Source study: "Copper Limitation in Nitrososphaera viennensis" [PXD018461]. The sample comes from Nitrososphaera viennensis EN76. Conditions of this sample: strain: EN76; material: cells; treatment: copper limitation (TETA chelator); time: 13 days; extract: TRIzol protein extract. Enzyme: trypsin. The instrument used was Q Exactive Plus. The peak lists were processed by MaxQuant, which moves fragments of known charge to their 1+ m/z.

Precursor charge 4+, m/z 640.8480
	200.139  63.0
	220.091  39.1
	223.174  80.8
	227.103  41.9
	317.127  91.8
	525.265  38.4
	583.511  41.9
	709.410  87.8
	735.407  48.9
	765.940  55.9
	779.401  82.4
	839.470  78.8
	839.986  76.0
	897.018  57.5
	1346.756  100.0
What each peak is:
ion	m/z
y6	735.407
y12	1346.756
y13^2+ +A	709.410
y14^2+ +L	765.940
y15^2+ +F	839.470
b3 +MAN	317.127
internal-PE	227.103
Call: MANLGGPELFLAGIGRLDADRFVK (prob. 0.90)
Mass error: -0.1 ppm; Explained intensity: 51%; Protein match: Zinc-ribbon domain-containing protein (NVIE_024670, A0A060HTD4); Species: Nitrososphaera viennensis; Order not fixed by the main ion series: M1-N3, L4-L9, G13-D18, A19-K24